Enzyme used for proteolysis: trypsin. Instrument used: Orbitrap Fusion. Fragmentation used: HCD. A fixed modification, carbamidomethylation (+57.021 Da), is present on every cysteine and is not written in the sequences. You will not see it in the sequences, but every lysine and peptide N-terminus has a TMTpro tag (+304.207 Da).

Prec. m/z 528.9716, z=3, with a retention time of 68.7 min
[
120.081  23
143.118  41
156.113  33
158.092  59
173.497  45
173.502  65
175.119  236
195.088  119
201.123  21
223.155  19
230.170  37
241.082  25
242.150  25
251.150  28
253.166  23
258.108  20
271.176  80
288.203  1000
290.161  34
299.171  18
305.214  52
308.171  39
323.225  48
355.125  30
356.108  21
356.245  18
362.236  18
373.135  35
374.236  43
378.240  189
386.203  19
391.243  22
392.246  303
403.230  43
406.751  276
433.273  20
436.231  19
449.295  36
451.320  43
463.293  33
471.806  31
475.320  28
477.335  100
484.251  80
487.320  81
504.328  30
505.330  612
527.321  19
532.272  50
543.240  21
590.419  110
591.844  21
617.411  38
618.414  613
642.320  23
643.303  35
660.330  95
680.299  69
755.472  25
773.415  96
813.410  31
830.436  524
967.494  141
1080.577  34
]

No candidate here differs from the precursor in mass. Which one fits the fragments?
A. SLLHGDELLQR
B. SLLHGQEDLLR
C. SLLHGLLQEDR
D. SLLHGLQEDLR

Answer: D

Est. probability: 0.99
Ions assigned:
158.092,y1-NH3
175.119,y1
195.088,internal HG
223.155,internal LH-CO
242.150,internal LQ
251.150,internal LH
258.108,internal QE
271.176,y2-NH3
288.203,y2
299.171,internal GLQ
305.214,cleaved tag
308.171,internal LHG
355.125,internal QED-H2O
373.135,internal QED
378.240,b4(2+)
386.203,y3-NH3
392.246,b1
403.230,y3
406.751,b5(2+)
436.231,internal HGLQ
463.293,b6(2+)
477.335,a2
484.251,y8(2+)
487.320,b2-H2O
505.330,b2
527.321,b7(2+)
532.272,y4
590.419,a3
591.844,b8(2+)
618.414,b3
642.320,y5-H2O
643.303,y5-NH3
660.330,y5
755.472,b4
773.415,y6
813.410,y7-NH3
830.436,y7
967.494,y8
1080.577,y9